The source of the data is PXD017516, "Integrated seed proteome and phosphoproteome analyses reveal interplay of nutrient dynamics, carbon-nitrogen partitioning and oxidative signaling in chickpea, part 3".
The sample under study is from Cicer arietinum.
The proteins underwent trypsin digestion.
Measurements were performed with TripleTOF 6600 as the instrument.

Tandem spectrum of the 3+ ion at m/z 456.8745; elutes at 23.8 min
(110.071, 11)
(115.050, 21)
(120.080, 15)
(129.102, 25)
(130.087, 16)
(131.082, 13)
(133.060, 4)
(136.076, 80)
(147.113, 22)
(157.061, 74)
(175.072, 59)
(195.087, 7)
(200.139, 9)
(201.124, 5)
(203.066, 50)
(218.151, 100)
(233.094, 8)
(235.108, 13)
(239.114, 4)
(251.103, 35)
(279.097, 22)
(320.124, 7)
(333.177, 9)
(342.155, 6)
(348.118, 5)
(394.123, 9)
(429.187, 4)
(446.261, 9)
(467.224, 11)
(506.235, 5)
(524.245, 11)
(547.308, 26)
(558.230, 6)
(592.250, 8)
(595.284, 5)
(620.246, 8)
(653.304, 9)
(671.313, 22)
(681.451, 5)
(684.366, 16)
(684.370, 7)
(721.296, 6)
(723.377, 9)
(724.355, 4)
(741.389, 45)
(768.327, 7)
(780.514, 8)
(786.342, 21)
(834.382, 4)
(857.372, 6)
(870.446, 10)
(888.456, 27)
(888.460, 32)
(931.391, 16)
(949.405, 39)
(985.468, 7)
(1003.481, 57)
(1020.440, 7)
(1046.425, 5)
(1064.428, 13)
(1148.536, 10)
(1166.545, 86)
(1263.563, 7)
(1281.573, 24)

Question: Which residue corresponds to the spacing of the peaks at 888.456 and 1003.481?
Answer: Subtraction gives 115.025, which matches the residue mass of aspartate (D) (115.027).

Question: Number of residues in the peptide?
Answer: Its length is 12 residues.

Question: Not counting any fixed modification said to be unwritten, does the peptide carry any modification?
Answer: No, there is none to report.

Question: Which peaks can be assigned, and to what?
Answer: y1 (147.113), y2 (218.151), y3 (333.177), y4 (446.261), y5 (547.308), y6 (684.366), y7 (741.389), y8 (888.456), y9 (1003.481), y10 (1166.545), y11 (1281.573), b2 (203.066), y1-H2O (129.102), y1-NH3 (130.087), y2-H2O (200.139), y2-NH3 (201.124), y7-H2O (723.377), y7-NH3 (724.355), y8-H2O (870.446), y9-H2O (985.468), y10-H2O (1148.536), y11-H2O (1263.563), b3-H2O (348.118), a2 (175.072), internal GH (195.087), internal HT (239.114), internal DY-CO (251.103), internal DY (279.097), internal DFG (320.124), internal FGH (342.155), internal DYD (394.123), internal HTLD (467.224), imm. H (110.071), imm. F (120.080), imm. Y (136.076)

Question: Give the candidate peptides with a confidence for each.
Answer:
  SDYDFGHTLDAK: 99%

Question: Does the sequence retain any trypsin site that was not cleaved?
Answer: No site was missed.

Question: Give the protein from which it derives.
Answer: Protein disulfide-isomerase (LOC101512854, A0A1S2YBR2), residues 223 to 234.

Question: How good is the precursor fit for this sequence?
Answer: The m/z calculates to 456.8737, so the error is +1.7 ppm.